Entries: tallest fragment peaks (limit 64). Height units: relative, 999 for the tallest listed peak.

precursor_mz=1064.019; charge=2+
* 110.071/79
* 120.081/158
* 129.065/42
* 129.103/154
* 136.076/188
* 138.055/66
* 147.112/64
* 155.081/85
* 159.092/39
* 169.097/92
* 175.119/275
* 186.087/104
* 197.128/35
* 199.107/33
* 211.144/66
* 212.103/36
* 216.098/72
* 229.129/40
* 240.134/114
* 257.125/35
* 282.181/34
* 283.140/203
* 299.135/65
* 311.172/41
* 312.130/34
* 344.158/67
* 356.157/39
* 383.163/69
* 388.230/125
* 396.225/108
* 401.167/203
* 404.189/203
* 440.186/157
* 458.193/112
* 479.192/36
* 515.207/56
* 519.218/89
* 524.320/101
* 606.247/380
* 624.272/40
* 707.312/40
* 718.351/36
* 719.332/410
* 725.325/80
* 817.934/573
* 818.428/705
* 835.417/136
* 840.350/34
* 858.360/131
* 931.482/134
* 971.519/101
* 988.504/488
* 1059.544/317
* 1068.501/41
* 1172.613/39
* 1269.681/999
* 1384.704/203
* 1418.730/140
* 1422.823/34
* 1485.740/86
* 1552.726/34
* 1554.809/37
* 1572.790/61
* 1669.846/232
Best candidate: GAGASGGPSTDPLAGLVLSDNDR
Certainty: 99%
Modifications: none
Monoisotopic mass: 2126.0240 Da
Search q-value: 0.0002
Protein's organism: Homo sapiens
Precursor neutral mass: 2126.023 Da
Fragment matches:
y12 1269.681
y9 988.504
y6 719.332
y5 606.247
y10 1059.544
y1 175.119
y16 1669.846
internal-PSTD 401.167
y3 404.189
y13 1384.704
b7-H2O 440.186
y16++ 835.417
y8 931.482
b11 858.360
b7 458.193
b3 186.087
y4 519.218
y14 1485.740
internal-GP 155.081
b10-H2O 725.325
internal-GAS 216.098
b6-H2O 383.163
b5 344.158
internal-PL 211.144
internal-SGGP 299.135
y15 1572.790
b2 129.065
b13 1068.501
b9-H2O 624.272
a4 229.129
y11 1172.613
internal-GGP 212.103
b4 257.125
b11-H2O 840.350
internal-PLA 282.181

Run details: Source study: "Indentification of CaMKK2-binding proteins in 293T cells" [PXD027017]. The specimen is from Homo sapiens. Experimental condition: strain: HEK293T; material: cells; genotype: overexpression of Flag-CaMKK2; treatment: pull-down with bait Flag-CaMKK2; extract: anti-Flag immunoprecipitate. Digestion was done with trypsin. Instrument = Q Exactive; fragmentation = HCD.